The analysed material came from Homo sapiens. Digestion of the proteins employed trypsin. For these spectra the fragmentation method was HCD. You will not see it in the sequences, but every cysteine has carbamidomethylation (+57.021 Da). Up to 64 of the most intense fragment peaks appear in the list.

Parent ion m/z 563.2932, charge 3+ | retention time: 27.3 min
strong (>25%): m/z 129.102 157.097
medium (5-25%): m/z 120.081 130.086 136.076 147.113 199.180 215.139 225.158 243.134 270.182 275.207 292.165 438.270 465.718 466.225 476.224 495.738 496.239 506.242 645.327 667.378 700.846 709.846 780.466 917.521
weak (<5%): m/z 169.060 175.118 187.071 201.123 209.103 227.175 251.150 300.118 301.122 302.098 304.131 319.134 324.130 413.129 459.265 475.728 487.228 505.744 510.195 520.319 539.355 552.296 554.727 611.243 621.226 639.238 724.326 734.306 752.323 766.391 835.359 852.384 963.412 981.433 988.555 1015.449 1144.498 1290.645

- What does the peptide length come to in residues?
  14 residues long.

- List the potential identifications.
  [Carbamyl]-LLEGEDAHLTQYKK (prob. 99%)

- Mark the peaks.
    129.102 a1
  130.086 y1-NH3
  136.076 imm(Y)
  147.113 y1
  157.097 b1
  169.060 int(EG-H2O)
  187.071 int(EG)
  209.103 int(AH)
  215.139 int(LT)
  243.134 int(LE)
  251.150 int(HL)
  270.182 b2
  275.207 y2
  292.165 int(YK)
  302.098 int(GED)
  324.130 int(DAH)
  438.270 y3
  459.265 y7^2+
  552.296 y9^2+
  645.327 y11^2+
  667.378 y5
  700.846 y12-H2O^2+
  709.846 y12^2+
  766.391 y13^2+
  780.466 y6
  917.521 y7
  988.555 y8

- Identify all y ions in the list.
  y1, y2, y3, y5, y6, y7, y8, y9, y11, y12 and y13.